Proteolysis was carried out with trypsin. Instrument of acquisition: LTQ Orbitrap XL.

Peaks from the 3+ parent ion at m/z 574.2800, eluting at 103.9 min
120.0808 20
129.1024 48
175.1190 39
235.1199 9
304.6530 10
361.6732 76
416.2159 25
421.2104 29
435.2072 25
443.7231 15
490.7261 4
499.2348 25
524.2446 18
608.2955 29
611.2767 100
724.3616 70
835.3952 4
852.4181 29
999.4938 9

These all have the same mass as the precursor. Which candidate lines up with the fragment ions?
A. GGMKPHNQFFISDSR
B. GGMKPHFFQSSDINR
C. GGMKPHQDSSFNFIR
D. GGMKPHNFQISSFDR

D = GGMKPHNFQISSFDR. Counting the matched b and y ions gives 7 for A, 3 for B, 3 for C and 11 for D.

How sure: very strong
Marked peaks: 120.0808 immonium F, 175.1190 y1+, 235.1199 internal-PH, 304.6530 b6++, 361.6732 b7++, 416.2159 internal-QISS, 435.2072 b8++, 490.7261 b9-NH3++, 499.2348 b9++, 524.2446 y4+, 608.2955 b6+, 611.2767 y5+, 724.3616 y6+, 835.3952 y7-NH3+, 852.4181 y7+, 999.4938 y8+